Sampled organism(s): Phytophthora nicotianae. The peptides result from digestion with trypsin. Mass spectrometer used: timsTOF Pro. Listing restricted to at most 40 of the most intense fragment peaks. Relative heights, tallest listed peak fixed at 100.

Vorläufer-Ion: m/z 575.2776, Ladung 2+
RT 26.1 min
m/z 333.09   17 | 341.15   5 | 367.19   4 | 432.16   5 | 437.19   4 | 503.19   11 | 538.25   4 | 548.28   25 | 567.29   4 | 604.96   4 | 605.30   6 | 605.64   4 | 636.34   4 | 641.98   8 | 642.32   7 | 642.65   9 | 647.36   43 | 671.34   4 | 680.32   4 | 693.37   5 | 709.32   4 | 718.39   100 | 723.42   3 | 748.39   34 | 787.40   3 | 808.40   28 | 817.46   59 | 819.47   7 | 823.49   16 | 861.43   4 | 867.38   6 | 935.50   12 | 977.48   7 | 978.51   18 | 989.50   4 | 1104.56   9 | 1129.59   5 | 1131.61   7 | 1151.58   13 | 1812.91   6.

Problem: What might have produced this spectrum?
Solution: {"DGC[+57.0215]VAVMELR": "very strong"}

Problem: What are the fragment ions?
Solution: 333.09 is b3, 432.16 is b4, 503.19 is b5, 548.28 is y4, 647.36 is y5, 718.39 is y6, 817.46 is y7

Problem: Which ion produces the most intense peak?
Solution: mz=718.39; ion=y6; description=the last 6 residues (AVMELR), charge 1+

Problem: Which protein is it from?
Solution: Myosin-8 (L915_06579, W2H3S1), residues 1790 to 1799 (not unique: other genes encoding it, 3).